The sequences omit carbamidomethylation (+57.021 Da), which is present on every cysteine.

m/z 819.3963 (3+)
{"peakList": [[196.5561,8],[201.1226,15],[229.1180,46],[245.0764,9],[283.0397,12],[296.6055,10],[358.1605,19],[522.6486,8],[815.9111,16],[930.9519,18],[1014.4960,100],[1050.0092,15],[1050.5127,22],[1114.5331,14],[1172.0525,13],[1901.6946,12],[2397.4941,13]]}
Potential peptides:
#1 LDEAPATEVVMTRDEGLQYYR - 0.60
Precursor neutral mass: 2455.167 Da
Fragment annotation:
201.12: a2
229.12: b2
245.08: internal DE
358.16: b3
1014.50: y17^2+
1050.01: y18^2+
1050.51: y18^2+ M+1
1114.53: y19^2+
1172.05: y20^2+

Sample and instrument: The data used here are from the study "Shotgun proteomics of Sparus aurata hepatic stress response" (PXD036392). Organism of origin: Sparus aurata. Recorded for this sample: material: liver; trial: overcrowding; time: 54 days. Digestion enzyme: trypsin. Instrument | Q Exactive.